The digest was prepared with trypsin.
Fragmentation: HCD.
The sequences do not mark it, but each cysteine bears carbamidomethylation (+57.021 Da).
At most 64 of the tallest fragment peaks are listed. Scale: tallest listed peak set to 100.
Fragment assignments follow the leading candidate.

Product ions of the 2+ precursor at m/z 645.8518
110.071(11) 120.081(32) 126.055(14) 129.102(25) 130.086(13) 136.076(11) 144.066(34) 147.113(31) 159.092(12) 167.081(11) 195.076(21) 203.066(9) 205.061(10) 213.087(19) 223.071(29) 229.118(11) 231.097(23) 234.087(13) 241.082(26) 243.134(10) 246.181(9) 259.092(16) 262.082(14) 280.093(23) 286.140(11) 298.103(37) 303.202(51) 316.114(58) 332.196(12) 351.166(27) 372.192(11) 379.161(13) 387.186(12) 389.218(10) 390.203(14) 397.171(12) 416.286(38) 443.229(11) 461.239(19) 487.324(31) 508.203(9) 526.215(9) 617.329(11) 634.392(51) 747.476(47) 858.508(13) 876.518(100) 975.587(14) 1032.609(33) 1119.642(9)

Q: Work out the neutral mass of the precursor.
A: Computed: 1289.689 Da. Method: (m/z − 1.00728) × 2.

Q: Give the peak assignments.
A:
F immonium	120.081
y1-H2O	129.102
y1-NH3	130.086
a1	144.066
y1	147.113
int VE	229.118
a2	231.097
b2-H2O	241.082
int EL	243.134
y2	246.181
b2	259.092
int GVE	286.140
b3-H2O	298.103
y3	303.202
b3	316.114
int LFA	332.196
int ELF-H2O	372.192
int FAIG	389.218
int ELF	390.203
b4-H2O	397.171
y4	416.286
int ELFA	461.239
y5	487.324
b5-H2O	526.215
y6	634.392
y7	747.476
y8-H2O	858.508
y8	876.518
y9	975.587
y10	1032.609
y11	1119.642

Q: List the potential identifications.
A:
1. [Acetyl]-ESGVELFAIGVK (prob. 99%)

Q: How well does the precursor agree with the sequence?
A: Expected m/z 645.8506; deviation +1.8 ppm.

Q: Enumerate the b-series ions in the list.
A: b2 and b3.

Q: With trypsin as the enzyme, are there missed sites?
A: The peptide contains none.